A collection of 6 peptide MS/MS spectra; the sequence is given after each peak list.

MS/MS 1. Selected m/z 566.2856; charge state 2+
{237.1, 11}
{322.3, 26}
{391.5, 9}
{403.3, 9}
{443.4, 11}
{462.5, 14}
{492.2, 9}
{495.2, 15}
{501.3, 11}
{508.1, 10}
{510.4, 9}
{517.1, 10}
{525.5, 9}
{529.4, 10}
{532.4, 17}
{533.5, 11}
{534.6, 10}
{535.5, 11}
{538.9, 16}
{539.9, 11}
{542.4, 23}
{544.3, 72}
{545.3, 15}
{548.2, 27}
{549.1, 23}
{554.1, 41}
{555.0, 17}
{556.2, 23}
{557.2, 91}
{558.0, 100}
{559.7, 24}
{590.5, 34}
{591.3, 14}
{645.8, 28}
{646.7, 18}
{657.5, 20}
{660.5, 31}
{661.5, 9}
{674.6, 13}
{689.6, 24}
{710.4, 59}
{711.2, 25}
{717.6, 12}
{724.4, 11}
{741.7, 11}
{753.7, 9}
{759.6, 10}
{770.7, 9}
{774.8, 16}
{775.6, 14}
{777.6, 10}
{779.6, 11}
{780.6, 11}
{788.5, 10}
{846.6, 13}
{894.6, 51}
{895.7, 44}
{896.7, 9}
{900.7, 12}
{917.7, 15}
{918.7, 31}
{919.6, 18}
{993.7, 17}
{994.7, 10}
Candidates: {"VDDLVQASER": "99%"}
Chemical formula: C46H78N14O19
Taxon: Selaginella moellendorffii
Ions assigned:
ion	m/z
parent-H2O^2+	557.2
y5	590.5
y6	689.6
b5	542.4
y8	917.7
y4	462.5
y5 13C	591.3
b7	741.7
b4	443.4
b7-NH3	724.4
y9^2+	517.1
y3	391.5

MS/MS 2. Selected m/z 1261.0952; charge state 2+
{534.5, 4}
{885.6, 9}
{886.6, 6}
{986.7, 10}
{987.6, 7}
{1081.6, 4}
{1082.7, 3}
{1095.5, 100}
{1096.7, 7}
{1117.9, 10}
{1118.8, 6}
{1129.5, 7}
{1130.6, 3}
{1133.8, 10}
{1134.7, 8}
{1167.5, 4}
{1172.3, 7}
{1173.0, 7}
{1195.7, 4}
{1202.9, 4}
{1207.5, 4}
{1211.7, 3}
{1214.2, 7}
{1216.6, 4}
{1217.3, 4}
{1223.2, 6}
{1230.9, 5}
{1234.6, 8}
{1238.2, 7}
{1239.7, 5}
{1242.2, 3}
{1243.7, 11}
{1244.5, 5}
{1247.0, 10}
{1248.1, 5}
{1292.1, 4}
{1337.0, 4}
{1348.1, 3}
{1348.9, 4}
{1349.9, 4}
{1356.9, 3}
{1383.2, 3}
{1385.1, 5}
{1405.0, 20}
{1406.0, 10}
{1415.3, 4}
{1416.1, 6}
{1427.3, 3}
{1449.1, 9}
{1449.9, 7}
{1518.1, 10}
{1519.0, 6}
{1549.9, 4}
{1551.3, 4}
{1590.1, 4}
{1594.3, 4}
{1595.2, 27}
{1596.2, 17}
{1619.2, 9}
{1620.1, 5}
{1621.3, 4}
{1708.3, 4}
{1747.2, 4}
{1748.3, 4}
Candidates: {"EQQANGFQTLGTLFSSFMFPDR": "90%"}
Chemical formula: C113H165N29O35S
Ions assigned:
ion	m/z
a15	1595.2
y12	1405.0
b10	1117.9
y13	1518.1
y12 13C	1406.0
y10	1247.0
y8 or b9-H2O	986.7
y9	1133.8
y14	1619.2
b8-H2O	885.6
y9 13C	1134.7
b10 13C	1118.8
y14 13C	1620.1
y10 13C	1248.1
y4	534.5
y15 13C	1748.3
y15	1747.2

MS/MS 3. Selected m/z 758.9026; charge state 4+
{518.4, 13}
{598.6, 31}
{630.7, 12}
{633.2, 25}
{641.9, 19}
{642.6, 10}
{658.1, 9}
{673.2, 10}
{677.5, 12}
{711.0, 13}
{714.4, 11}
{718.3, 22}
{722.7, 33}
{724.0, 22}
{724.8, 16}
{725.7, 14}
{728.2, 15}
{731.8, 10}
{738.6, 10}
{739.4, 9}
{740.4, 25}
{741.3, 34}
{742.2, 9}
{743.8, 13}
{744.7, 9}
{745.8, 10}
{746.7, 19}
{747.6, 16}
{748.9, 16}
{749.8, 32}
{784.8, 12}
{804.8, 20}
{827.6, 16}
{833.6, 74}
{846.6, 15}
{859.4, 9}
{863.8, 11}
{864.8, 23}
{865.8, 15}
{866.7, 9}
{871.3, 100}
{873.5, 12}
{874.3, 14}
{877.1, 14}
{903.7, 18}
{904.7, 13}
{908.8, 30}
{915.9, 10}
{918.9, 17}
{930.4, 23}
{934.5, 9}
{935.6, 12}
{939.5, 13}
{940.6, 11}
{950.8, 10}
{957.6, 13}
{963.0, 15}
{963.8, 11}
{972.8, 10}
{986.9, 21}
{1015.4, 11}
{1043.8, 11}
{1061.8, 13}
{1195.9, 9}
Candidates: {"GAYILSDNSSGNKPDLILIGTGSEVEIAAK": "90%"}
Chemical formula: C132H218N34O47
Ions assigned:
ion	m/z
y8	846.6
b5	518.4
b17^2+	873.5
y17^2+	863.8

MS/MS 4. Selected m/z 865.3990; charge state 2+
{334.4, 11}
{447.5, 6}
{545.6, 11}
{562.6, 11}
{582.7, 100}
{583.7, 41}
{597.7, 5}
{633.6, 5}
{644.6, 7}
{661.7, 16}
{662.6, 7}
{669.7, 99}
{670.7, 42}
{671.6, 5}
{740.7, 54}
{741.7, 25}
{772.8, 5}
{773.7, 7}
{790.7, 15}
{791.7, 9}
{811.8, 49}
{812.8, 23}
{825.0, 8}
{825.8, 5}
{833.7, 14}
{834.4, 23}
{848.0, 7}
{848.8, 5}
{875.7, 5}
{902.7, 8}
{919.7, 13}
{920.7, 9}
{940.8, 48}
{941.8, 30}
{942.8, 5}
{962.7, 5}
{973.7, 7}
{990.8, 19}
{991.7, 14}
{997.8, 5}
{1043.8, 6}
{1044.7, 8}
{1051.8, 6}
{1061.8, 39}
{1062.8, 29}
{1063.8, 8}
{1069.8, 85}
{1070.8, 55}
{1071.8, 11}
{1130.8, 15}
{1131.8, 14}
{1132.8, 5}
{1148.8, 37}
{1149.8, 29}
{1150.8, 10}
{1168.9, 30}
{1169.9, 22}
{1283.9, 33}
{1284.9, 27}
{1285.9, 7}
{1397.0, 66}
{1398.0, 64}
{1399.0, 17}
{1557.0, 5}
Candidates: {"WM[Oxidation]LDVEEAASPYFR": "99%"}
Chemical formula: C79H112N18O24S
Ions assigned:
ion	m/z
y4	582.7
y5	669.7
y9	1069.8
y12	1397.0
y12 13C	1398.0
y9 13C	1070.8
y6	740.7
y7	811.8
y8	940.8
y5 13C	670.7
y4 13C	583.7
b9	1061.8
b10	1148.8
y11	1283.9
y10	1168.9
y8 13C	941.8
b10 13C	1149.8
b9 13C	1062.8
y11 13C	1284.9
y6 13C	741.7
y7 13C	812.8
y10 13C	1169.9
b8	990.8
b5	661.7
b6	790.7
b10-H2O	1130.8
b8 13C	991.7
b7	919.7
b2	334.4
b4-NH3	545.6
b4	562.6
b6 13C	791.7
b7 13C	920.7
b9-NH3	1044.7
b7-NH3	902.7
b6-NH3	773.7
b8-NH3	973.7
b5-NH3	644.6
b5 13C	662.6
b3	447.5
b9-H2O	1043.8
y9-H2O	1051.8
a5	633.6
a8	962.7

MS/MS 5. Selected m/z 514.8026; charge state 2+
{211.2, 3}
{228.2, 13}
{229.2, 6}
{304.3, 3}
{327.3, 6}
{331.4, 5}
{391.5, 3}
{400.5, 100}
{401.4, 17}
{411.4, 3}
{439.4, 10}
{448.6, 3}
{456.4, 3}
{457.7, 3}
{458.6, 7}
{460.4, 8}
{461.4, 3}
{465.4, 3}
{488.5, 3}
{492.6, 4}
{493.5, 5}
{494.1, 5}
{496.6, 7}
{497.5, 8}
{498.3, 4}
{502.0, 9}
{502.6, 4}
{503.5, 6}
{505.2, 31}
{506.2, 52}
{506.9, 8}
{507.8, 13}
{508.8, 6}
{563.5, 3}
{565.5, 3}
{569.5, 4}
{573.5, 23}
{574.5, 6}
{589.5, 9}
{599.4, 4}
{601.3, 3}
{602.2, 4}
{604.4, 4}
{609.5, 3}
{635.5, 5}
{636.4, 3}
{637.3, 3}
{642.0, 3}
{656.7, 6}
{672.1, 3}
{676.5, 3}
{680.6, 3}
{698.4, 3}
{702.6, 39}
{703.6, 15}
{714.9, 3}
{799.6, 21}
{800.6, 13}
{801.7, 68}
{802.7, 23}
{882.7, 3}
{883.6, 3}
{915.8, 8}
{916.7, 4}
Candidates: {"LNVELEALK": "99%"}
Chemical formula: C46H81N11O15
Ions assigned:
ion	m/z
y7	801.7
parent-H2O^2+	506.2
y6	702.6
y7 13C	802.7
y5	573.5
y6 13C	703.6
b2	228.2
b4-NH3	439.4
y4	460.4
b3	327.3
y5 13C	574.5
y3	331.4
b5	569.5
b4	456.4
b2-NH3	211.2
b8	882.7
y4 13C	461.4
b6-H2O	680.6

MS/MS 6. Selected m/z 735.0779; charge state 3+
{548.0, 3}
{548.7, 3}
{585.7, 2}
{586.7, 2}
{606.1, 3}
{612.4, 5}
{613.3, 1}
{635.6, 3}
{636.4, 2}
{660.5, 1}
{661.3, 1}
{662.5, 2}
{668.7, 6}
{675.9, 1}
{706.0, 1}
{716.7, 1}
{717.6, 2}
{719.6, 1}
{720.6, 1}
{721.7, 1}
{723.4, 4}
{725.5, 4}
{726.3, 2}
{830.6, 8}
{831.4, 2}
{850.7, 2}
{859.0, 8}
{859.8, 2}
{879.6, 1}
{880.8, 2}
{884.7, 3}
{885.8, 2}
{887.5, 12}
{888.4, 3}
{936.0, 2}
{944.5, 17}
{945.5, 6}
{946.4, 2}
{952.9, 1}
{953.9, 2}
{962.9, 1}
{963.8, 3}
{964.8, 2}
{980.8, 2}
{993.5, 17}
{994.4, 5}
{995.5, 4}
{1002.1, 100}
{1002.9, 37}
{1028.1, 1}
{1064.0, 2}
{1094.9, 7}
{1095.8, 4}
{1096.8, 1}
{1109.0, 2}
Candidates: {"MALTGTHATPLLPDLKLEPGK": "90%"}
Chemical formula: C99H167N25O29S
Taxon: Selaginella moellendorffii
Ions assigned:
ion	m/z
y18^2+	944.5
b17^2+	887.5
b11^2+	548.0

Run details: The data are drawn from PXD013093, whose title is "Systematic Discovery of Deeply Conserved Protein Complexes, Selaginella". Sample source (organism): Selaginella moellendorffii. Digestion enzyme: trypsin. What were the spectra measured on? Orbitrap Fusion Lumos. MS2 resolution: low (0.5 m/z tolerance).